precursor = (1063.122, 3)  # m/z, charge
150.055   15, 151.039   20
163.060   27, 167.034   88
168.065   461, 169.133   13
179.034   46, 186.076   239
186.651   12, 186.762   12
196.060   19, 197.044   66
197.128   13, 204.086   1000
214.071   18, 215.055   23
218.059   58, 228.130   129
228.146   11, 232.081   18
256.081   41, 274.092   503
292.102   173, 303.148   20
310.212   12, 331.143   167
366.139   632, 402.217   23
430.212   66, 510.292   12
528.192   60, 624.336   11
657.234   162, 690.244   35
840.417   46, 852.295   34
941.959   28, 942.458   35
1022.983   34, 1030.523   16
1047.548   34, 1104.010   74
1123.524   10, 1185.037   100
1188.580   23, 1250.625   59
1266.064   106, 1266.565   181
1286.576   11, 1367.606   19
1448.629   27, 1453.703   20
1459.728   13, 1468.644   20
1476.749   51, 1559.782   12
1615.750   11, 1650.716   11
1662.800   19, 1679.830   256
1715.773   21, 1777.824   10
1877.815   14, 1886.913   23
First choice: C[Carbamidomethyl]GLVPVLAENYN[Glycan:HexNAc3Hex5NeuAc1]K
P(correct): 90%
Modifications: carbamidomethylation on C1 and an N-glycan of composition HexNAc3Hex5NeuAc1 on N12; Monoisotopic mass: 3186.3419 Da; Residues the ladder does not order: C1-G2, P5-K13
Annotated peaks:
150.055   15 <unassigned>, 151.039   20 <unassigned>
163.060   27 <unassigned>, 167.034   88 <unassigned>
168.065   461 <oxonium HexNAc-2H2O>, 169.133   13 <VP-CO internal>
179.034   46 <unassigned>, 186.076   239 <oxonium HexNAc-H2O>
186.651   12 <unassigned>, 186.762   12 <unassigned>
196.060   19 <unassigned>, 197.044   66 <unassigned>
197.128   13 <VP internal>, 204.086   1000 <oxonium HexNAc>
214.071   18 <unassigned>, 215.055   23 <unassigned>
218.059   58 <b2>, 228.130   129 <unassigned>
228.146   11 <unassigned>, 232.081   18 <unassigned>
256.081   41 <unassigned>, 274.092   503 <oxonium NeuAc-H2O>
292.102   173 <oxonium NeuAc>, 303.148   20 <a3>
310.212   12 <LVP internal>, 331.143   167 <b3>
366.139   632 <oxonium HexHexNAc>, 402.217   23 <a4>
430.212   66 <b4>, 510.292   12 <PVLAE internal>
528.192   60 <oxonium Hex2HexNAc>, 624.336   11 <PVLAEN internal>
657.234   162 <oxonium HexHexNAcNeuAc>, 690.244   35 <unassigned>
840.417   46 <Y1^2+>, 852.295   34 <unassigned>
941.959   28 <Y2^2+>, 942.458   35 <Y2^2+ isotope>
1022.983   34 <Y3^2+>, 1030.523   16 <y9-NH3>
1047.548   34 <y9>, 1104.010   74 <Y4^2+>
1123.524   10 <unassigned>, 1185.037   100 <Y5^2+>
1188.580   23 <unassigned>, 1250.625   59 <unassigned>
1266.064   106 <unassigned>, 1266.565   181 <unassigned>
1286.576   11 <unassigned>, 1367.606   19 <unassigned>
1448.629   27 <unassigned>, 1453.703   20 <unassigned>
1459.728   13 <unassigned>, 1468.644   20 <unassigned>
1476.749   51 <Y0>, 1559.782   12 <unassigned>
1615.750   11 <unassigned>, 1650.716   11 <unassigned>
1662.800   19 <unassigned>, 1679.830   256 <Y1>
1715.773   21 <unassigned>, 1777.824   10 <unassigned>
1877.815   14 <unassigned>, 1886.913   23 <unassigned>

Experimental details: The sample: material: serum. The proteins underwent trypsin digestion. The peptide ions were fragmented by HCD.